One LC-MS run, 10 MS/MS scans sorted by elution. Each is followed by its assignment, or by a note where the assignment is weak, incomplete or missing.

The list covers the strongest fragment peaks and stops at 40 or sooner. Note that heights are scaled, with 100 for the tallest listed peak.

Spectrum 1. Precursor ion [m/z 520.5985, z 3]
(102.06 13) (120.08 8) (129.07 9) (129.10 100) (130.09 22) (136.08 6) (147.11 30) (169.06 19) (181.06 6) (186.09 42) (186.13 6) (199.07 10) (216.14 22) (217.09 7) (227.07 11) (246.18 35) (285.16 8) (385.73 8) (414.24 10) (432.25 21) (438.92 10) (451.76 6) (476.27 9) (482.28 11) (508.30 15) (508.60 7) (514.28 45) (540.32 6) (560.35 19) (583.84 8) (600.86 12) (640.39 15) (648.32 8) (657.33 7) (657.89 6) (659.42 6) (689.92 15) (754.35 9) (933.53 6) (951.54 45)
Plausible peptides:
1) KVESSYFEDKEAK: weak, 60%
Labelled peaks: 147.11 = y1 | 130.09 = y1-17 | 120.08 = immonium F | 136.08 = immonium Y

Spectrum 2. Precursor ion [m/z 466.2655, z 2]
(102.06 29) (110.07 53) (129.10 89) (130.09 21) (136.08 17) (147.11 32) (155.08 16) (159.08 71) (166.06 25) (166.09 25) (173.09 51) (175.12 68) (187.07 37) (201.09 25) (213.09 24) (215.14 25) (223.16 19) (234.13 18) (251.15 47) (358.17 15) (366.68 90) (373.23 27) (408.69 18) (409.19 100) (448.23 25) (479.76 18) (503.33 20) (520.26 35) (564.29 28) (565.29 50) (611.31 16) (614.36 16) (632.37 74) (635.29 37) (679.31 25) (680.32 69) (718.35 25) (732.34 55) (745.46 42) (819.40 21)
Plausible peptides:
1) DAIEDLKK: very strong, 99%
Labelled peaks: 147.11 = y1 | 503.33 = y4 | 632.37 = y5 | 745.46 = y6 | 373.23 = y6^2 | 187.07 = b2 | 129.10 = y1-18 | 130.09 = y1-17 | 614.36 = y5-18 | 159.08 = a2 | 358.17 = internal IED | 102.06 = immonium E

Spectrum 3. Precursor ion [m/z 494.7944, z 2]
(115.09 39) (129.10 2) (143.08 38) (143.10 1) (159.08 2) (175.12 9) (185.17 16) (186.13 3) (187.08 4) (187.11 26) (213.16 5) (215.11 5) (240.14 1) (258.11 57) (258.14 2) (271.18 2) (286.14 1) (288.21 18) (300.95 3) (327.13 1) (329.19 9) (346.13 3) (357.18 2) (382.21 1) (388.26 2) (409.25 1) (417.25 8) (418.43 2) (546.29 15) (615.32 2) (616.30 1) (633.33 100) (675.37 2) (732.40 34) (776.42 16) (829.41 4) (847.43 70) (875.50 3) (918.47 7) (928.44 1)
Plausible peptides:
1) IVTESALQK: strong, 90%
Labelled peaks: 388.26 = y3 | 675.37 = y6 | 776.42 = y7 | 875.50 = y8 | 213.16 = b2 | 129.10 = y1-18 | 258.14 = y2-17 | 329.19 = y6-18^2 | 185.17 = a2
Probably mixed in: AADVSEEIR [z=2] - 143.08 = b2 | 175.12 = y1 | 258.11 = b3 | 288.21 = y2 | 357.18 = b4 | 417.25 = y3 | 546.29 = y4 | 633.33 = y5 | 732.40 = y6 | 847.43 = y7 | 918.47 = y8

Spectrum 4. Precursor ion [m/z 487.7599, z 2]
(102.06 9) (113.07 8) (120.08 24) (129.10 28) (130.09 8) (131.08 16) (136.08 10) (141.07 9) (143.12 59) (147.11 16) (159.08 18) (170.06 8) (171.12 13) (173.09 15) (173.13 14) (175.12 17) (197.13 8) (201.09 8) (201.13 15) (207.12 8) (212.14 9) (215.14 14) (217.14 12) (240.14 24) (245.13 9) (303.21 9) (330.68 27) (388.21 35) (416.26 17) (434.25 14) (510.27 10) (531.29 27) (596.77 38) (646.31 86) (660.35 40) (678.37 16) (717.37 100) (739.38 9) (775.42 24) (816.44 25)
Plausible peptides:
1) GTVGPEMGVK: very strong, 99%
Labelled peaks: 147.11 = y1 | 434.25 = y4 | 660.35 = y6 | 330.68 = y6^2 | 717.37 = y7 | 816.44 = y8 | 159.08 = b2 | 129.10 = y1-18 | 130.09 = y1-17 | 141.07 = b2-18 | 240.14 = b3-18 | 131.08 = a2 | 102.06 = immonium E

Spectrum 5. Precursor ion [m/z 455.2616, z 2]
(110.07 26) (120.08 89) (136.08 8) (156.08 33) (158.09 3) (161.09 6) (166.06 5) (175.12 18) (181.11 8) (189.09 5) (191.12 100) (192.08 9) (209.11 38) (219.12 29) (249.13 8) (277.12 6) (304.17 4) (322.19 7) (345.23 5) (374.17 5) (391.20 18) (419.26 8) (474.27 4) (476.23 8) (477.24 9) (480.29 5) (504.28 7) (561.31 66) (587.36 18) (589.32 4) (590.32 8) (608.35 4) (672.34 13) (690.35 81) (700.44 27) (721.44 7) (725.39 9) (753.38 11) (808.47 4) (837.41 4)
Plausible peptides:
1) TSIQYGLK: strong, 90%
Labelled peaks: 480.29 = y4 | 608.35 = y5 | 721.44 = y6 | 808.47 = y7 | 189.09 = b2 | 161.09 = a2 | 136.08 = immonium Y
Probably mixed in: AFEGLSER [z=2] - 175.12 = y1 | 219.12 = b2 | 304.17 = y2 | 391.20 = y3 | 504.28 = y4 | 561.31 = y5 | 690.35 = y6

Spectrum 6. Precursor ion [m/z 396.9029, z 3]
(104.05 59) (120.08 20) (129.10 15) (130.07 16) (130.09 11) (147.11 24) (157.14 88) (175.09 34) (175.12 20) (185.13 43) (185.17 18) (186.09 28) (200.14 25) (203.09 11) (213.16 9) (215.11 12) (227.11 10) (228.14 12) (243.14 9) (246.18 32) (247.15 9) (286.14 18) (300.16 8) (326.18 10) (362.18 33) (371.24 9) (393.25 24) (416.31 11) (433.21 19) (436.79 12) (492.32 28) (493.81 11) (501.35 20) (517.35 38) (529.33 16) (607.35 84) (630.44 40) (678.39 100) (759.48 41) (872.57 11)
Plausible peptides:
1) MANLEITLKR: very strong, 99%
Labelled peaks: 175.12 = y1 | 416.31 = y3 | 517.35 = y4 | 630.44 = y5 | 759.48 = y6 | 872.57 = y7 | 436.79 = y7^2 | 493.81 = y8^2 | 529.33 = y9^2 | 203.09 = b2 | 200.14 = y3-17^2 | 371.24 = y6-18^2 | 175.09 = a2 | 104.05 = immonium M
Probably mixed in: LADVFVK [z=2] - 147.11 = y1 | 185.13 = b2 | 246.18 = y2 | 300.16 = b3 | 393.25 = y3 | 492.32 = y4 | 607.35 = y5 | 678.39 = y6

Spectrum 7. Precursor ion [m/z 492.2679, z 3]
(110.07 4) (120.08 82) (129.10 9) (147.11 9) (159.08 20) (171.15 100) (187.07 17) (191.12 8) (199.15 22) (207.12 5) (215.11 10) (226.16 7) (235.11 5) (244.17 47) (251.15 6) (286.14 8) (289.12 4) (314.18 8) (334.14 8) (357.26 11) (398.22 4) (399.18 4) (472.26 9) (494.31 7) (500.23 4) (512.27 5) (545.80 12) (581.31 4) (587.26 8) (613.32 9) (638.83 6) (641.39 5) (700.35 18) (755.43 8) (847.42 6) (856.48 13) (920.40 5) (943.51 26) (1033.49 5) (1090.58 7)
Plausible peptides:
1) VVDAFSTNFHLPK: very strong, 99%
Labelled peaks: 147.11 = y1 | 244.17 = y2 | 357.26 = y3 | 494.31 = y4 | 641.39 = y5 | 755.43 = y6 | 856.48 = y7 | 943.51 = y8 | 472.26 = y8^2 | 1090.58 = y9 | 545.80 = y9^2 | 581.31 = y10^2 | 638.83 = y11^2 | 199.15 = b2 | 314.18 = b3 | 129.10 = y1-18 | 226.16 = y2-18 | 171.15 = a2 | 159.08 = internal DA-28 | 187.07 = internal DA | 207.12 = internal FS-28 | 215.11 = internal VD | 235.11 = internal FS | 251.15 = internal HL | 286.14 = internal VDA | 334.14 = internal DAF | 398.22 = internal FHL | 399.18 = internal NFH | 500.23 = internal TNFH | 512.27 = internal NFHL | 110.07 = immonium H | 120.08 = immonium F

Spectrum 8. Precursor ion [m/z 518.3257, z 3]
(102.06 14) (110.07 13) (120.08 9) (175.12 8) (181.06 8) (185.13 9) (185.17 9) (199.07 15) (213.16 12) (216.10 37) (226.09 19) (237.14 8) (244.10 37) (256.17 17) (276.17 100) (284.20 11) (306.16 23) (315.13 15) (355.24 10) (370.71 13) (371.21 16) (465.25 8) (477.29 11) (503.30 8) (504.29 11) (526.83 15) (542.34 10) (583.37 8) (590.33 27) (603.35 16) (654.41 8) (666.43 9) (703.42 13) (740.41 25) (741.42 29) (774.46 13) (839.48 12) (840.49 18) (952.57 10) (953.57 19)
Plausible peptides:
1) ELKVPVIALSQLSR: very strong, 99%
Labelled peaks: 175.12 = y1 | 503.30 = y4 | 590.33 = y5 | 703.42 = y6 | 774.46 = y7 | 542.34 = y10^2 | 666.43 = b6 | 102.06 = a1
Probably mixed in: NEAALVLVHVIDTR [z=3] - 244.10 = b2 | 276.17 = y2 | 315.13 = b3 | 504.29 = y4 | 603.35 = y5 | 740.41 = y6 | 839.48 = y7 | 952.57 = y8

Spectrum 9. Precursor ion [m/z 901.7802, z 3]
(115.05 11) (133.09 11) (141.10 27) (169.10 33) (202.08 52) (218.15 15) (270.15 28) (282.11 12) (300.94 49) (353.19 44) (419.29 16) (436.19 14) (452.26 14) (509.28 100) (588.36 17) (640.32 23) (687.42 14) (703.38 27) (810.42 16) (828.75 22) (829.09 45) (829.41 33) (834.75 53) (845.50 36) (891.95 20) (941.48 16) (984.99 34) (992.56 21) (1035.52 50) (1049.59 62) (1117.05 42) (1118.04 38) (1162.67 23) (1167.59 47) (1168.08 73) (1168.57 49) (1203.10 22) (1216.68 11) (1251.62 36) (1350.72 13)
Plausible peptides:
1) SNPATYTSVFDDIRDLFAQTNEAK: strong, 90%
Labelled peaks: 218.15 = y2 | 703.38 = y12^2 | 891.95 = y15^2 | 941.48 = y16^2 | 984.99 = y17^2 | 1035.52 = y18^2 | 1117.05 = y19^2 | 1167.59 = y20^2 | 1203.10 = y21^2 | 1251.62 = y22^2 | 834.75 = y22^3 | 202.08 = b2 | 282.11 = b3-17 | 270.15 = internal PAT

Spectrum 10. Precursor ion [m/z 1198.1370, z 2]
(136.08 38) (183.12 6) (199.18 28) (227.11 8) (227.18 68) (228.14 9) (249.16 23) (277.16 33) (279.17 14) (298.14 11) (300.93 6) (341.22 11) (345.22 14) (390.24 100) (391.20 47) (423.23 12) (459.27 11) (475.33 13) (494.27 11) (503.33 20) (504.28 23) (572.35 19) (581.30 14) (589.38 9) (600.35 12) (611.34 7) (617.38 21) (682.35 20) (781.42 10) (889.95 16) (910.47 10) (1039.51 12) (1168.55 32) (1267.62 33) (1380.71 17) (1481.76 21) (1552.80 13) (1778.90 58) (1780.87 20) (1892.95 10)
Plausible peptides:
1) LIYLNPEATLVEEEVTSAFEK: very strong, 99%
Labelled peaks: 423.23 = y3 | 494.27 = y4 | 581.30 = y5 | 682.35 = y6 | 781.42 = y7 | 910.47 = y8 | 1039.51 = y9 | 1168.55 = y10 | 1267.62 = y11 | 1380.71 = y12 | 1481.76 = y13 | 1552.80 = y14 | 1778.90 = y16 | 889.95 = y16^2 | 1892.95 = y17 | 227.18 = b2 | 390.24 = b3 | 503.33 = b4 | 617.38 = b5 | 600.35 = b5-17 | 199.18 = a2 | 475.33 = a4 | 589.38 = a5 | 227.11 = internal PE | 228.14 = internal LN | 249.16 = internal IY-28 | 277.16 = internal IY | 298.14 = internal PEA | 391.20 = internal YLN | 611.34 = internal PEATLV | 136.08 = immonium Y

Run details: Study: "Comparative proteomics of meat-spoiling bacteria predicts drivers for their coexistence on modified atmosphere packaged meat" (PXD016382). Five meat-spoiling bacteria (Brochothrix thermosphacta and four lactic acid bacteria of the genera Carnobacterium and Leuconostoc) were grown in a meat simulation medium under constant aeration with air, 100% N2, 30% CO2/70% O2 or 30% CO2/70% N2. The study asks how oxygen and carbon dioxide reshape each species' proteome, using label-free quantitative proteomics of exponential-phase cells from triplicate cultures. Recorded for this sample: material: bacterial cells; medium: meat simulation medium; time: exponential growth phase. Protease: trypsin. The peptide ions were fragmented by HCD; the mass spectrometer was Q Exactive HF-X.